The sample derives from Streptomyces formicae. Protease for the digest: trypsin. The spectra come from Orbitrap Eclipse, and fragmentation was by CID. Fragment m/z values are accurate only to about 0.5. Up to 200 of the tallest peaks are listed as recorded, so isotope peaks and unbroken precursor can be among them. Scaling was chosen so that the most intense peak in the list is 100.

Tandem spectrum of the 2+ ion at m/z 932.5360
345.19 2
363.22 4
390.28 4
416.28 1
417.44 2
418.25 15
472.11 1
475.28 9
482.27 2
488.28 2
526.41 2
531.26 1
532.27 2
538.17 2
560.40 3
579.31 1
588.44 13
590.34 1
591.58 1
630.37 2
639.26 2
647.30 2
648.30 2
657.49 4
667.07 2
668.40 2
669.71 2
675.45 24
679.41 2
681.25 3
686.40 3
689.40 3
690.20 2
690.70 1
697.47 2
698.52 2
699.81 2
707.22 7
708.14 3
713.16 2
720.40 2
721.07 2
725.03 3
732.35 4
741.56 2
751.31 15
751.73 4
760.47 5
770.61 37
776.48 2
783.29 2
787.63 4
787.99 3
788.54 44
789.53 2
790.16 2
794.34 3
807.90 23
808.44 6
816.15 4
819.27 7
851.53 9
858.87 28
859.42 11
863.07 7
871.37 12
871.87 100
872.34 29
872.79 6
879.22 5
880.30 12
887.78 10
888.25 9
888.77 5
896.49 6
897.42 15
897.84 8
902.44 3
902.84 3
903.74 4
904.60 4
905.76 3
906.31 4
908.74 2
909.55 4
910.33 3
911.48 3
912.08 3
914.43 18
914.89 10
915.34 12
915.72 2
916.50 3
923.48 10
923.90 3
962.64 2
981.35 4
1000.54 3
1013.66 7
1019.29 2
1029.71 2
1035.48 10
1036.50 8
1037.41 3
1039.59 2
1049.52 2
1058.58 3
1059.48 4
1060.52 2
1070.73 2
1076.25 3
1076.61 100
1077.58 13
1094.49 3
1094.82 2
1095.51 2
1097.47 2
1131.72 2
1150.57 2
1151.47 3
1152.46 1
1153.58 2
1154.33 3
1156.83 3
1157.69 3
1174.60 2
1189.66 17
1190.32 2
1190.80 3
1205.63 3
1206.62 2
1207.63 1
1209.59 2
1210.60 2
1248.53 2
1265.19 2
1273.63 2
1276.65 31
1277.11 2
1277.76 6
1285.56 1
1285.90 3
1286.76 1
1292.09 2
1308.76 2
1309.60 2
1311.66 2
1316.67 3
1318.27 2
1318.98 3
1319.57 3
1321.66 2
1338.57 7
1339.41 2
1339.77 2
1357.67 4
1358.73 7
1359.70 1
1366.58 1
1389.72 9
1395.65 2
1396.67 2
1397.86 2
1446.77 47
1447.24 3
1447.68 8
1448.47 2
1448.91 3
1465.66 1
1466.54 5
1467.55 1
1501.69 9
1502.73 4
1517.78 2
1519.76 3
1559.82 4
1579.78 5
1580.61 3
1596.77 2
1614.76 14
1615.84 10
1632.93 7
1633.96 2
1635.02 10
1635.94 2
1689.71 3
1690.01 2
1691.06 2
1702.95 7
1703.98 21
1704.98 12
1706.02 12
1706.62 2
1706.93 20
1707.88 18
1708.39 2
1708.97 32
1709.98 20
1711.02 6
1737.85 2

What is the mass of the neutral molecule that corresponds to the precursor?
1863.057 Da [(m/z − 1.00728) × 2].

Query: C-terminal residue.
Arginine (R).

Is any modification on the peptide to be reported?
Yes, the peptide is modified: a TMTpro tag on the N-terminus.

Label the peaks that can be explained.
y_7 794.34
y_8 +G 851.53
y_10 +PQ 1076.61
y_11 +L 1189.66
y_12 +S 1276.65
y_13 +L 1389.72
y_14 +G 1446.77
b_1 +[TMTpro]-L 418.25
b_2 +G 475.28
b_3 +L 588.44
b_4 +S 675.45
b_5 +L 788.54
b_7 +PQ 1013.66
b_8 +G 1070.73
b_9 +S 1157.69
b_10 +Q 1285.90
b_12 +YA 1519.76
b_13 +I 1632.93
y_6-H2O 689.40
y_10-H2O 1058.58
b_4-H2O 657.49
b_5-H2O 770.61
a_1 390.28
a_3 560.40
p-H2O++ 923.48
b_5 13C 789.53
y_10 13C 1077.58
b_10 13C 1286.76
b_13 13C 1633.96

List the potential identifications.
  [TMTpro]-LGLSLPQGSQYAIGR (almost certain, 99%)

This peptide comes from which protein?
Hydride transferase 1 (KY5_1235, A0A291Q409), residues 5 to 19.